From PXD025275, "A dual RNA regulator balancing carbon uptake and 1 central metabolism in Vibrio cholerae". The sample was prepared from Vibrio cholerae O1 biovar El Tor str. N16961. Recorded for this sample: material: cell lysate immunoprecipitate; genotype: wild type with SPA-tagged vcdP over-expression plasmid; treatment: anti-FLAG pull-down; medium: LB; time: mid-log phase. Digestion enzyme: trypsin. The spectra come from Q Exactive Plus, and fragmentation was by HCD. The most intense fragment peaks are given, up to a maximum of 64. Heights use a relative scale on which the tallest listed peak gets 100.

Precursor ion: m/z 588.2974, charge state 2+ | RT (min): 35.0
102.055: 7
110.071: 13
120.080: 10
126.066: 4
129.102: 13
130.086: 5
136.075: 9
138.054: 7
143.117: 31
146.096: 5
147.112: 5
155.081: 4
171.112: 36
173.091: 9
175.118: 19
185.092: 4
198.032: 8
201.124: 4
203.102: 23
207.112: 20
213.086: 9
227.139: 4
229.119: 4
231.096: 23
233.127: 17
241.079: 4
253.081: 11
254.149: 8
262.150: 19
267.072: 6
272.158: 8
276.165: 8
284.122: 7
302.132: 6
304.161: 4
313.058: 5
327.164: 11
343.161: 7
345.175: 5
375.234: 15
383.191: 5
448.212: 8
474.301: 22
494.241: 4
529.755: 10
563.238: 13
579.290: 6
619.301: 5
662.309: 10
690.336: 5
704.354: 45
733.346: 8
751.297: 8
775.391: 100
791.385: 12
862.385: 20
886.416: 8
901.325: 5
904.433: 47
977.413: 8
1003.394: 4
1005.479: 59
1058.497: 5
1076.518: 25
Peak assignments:
  175.118 y1 +R
  276.165 y2 +T
  375.234 y3 +V
  474.301 y4 +V
  704.354 y6 +DD
  775.391 y7 +A
  904.433 y8 +E
  1005.479 y9 +T
  1076.518 y10 +A
  171.112 b2 +VA
  272.158 b3 +T
  886.416 y8-H2O
  494.241 y9-H2O 2+
  1058.497 y10-H2O
  529.755 y10-H2O 2+
  254.149 b3-H2O
  383.191 b4-H2O
  143.117 a2
  579.290 parent-H2O 2+
  155.081 int AT-H2O
  173.091 int AT
  201.124 int VT
  203.102 int TE-CO
  213.086 int TE-H2O
  231.096 int TE
  284.122 int ATE-H2O
  302.132 int ATE
  102.055 imm E
Sequence: VATEADDVVTR
Match confidence: confident
Theoretical neutral mass: 1174.5830 Da
Error: -2.3 ppm
Intensity explained: 64%
Bonds covered: 9 of 10
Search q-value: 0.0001
Protein match: GGDEF domain-containing protein (VC_1067, Q9KT38)
Residues: 53-63
Residues the ladder does not order: none